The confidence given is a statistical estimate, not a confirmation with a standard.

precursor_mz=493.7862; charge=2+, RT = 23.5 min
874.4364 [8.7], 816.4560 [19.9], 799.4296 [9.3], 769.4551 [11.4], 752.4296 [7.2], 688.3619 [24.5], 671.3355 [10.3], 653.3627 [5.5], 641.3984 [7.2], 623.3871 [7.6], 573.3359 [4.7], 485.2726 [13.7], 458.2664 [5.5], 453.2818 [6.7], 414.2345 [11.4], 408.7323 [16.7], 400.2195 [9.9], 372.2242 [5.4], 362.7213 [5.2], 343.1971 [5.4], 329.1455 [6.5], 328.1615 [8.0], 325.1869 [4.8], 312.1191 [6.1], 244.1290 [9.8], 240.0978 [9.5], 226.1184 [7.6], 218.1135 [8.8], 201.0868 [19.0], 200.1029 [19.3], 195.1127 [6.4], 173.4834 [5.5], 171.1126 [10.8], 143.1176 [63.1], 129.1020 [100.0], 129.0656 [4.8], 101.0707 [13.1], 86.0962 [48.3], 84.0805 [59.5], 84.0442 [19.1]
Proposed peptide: GLKDKVQQA 0.99
Modifications: none; Mass error: +2.2 ppm; Matched intensity: 72%; Bond coverage: 5 of 8; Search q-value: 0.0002; Protein match: CAP-Gly domain-containing linker protein 2 (CLIP2, Q9UDT6); Neutral mass: 985.558 Da; Order not fixed by the main ion series: G1-L2, K5-V6, Q8-A9
Fragment assignments:
* 218.1135 = y2
* 573.3359 = y5
* 688.3619 = y6
* 816.4560 = y7
* 408.7323 = y7^2
* 171.1126 = b2
* 414.2345 = b4
* 641.3984 = b6
* 769.4551 = b7
* 200.1029 = y2-H2O
* 201.0868 = y2-NH3
* 328.1615 = y3-H2O
* 329.1455 = y3-NH3
* 671.3355 = y6-NH3
* 799.4296 = y7-NH3
* 400.2195 = y7-NH3^2
* 623.3871 = b6-H2O
* 752.4296 = b7-NH3
* 143.1176 = a2
* 485.2726 = p-NH3^2
* 244.1290 = internal-KD
* 343.1971 = internal-DKV
* 372.2242 = internal-KDK
* 84.0442 = imm(Q-NH3)
* 84.0805 = imm(K-NH3)
* 86.0962 = imm(L/I)
* 101.0707 = imm(Q)

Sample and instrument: The sample analysed here came from Homo sapiens. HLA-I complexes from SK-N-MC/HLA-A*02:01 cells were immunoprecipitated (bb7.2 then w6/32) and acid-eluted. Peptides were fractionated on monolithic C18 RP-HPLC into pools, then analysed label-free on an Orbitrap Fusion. Sample details: run type: fraction series; strain: SK-N-MC expressing HLA-A*02:01; material: cells; health: Ewing sarcoma; treatment: interferon gamma; dose: 100 IU/mL; time: 24 h; extract: HLA class I peptides (bb7.2 immunoprecipitation); fraction: 9. These peptides were analyzed without prior protease digestion. Which instrument and fragmentation? Orbitrap Fusion and HCD.